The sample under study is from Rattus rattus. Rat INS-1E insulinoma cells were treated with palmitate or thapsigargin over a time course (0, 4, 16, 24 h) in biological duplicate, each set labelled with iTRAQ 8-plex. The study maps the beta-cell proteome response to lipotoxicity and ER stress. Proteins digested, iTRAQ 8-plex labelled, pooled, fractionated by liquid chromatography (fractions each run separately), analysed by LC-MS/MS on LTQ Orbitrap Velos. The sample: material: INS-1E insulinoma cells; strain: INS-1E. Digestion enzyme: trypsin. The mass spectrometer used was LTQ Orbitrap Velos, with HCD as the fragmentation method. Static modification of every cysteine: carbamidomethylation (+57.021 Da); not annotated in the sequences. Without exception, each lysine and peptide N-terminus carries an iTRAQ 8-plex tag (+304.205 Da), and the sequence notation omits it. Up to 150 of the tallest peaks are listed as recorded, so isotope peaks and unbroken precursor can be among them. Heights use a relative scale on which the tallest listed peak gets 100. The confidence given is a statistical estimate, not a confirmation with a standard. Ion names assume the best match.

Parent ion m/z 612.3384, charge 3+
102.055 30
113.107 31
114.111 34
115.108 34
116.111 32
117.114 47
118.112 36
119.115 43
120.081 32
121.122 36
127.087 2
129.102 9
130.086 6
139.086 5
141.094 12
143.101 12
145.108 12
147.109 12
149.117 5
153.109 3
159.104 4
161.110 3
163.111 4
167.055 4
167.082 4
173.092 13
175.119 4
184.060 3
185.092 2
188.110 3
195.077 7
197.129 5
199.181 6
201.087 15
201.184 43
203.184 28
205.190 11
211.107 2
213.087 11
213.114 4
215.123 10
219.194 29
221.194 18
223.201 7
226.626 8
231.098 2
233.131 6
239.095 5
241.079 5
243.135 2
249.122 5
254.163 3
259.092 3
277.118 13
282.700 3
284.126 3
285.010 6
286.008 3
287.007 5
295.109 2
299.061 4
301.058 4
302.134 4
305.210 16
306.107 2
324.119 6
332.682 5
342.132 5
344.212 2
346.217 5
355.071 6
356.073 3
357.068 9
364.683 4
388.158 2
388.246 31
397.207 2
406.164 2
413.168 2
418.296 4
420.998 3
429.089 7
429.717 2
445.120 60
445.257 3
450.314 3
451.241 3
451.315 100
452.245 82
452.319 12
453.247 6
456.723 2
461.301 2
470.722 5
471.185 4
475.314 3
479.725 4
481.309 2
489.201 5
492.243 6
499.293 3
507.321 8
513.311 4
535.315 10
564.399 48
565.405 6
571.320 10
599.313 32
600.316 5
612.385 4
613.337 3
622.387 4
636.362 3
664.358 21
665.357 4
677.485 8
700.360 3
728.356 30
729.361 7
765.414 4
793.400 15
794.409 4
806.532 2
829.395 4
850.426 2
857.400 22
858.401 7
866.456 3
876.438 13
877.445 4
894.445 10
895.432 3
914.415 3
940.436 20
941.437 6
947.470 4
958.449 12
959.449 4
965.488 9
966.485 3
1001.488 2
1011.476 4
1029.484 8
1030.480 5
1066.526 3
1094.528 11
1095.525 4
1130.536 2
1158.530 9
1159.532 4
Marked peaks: 102.055: imm E; 113.107: reporter; 114.111: reporter; 115.108: reporter; 116.111: reporter; 117.114: reporter; 118.112: reporter; 119.115: reporter; 121.122: reporter; 282.700: y2++; 284.126: ETA-H2O internal; 302.134: ETA internal; 305.210: tag ion; 406.164: FEE internal; 451.315: y1; 452.245: b1; 452.319: y1 13C; 453.247: b1 13C; 535.315: b2-CH4SO; 564.399: y2; 565.405: y2 13C; 571.320: a2; 599.313: b2; 600.316: b2 13C; 664.358: b3-CH4SO; 665.357: b3-CH4SO 13C; 677.485: y3; 700.360: a3; 728.356: b3; 729.361: b3 13C; 793.400: b4-CH4SO; 794.409: b4-CH4SO 13C; 806.532: y4; 829.395: a4; 857.400: b4; 858.401: b4 13C; 894.445: b5-CH4SO; 940.436: b5-H2O; 941.437: b5-H2O 13C; 958.449: b5; 959.449: b5 13C; 965.488: b6-CH4SO; 966.485: b6-CH4SO 13C; 1001.488: a6; 1011.476: b6-H2O; 1029.484: b6; 1030.480: b6 13C; 1094.528: b7-CH4SO; 1095.525: b7-CH4SO 13C; 1130.536: a7; 1158.530: b7; 1159.532: b7 13C
Best candidate: M[Oxidation]FEETAELLK (99%)
Calculated monoisotopic mass: 1834.0008 Da
Error: -4.0 ppm
Explained intensity: 57%
Bonds covered: 9 of 9
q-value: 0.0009
From protein: Centrosomal protein of 44 kDa (Cep44, Q3B7T8)
Position in protein: 373-382
Neutral mass: 1833.993 Da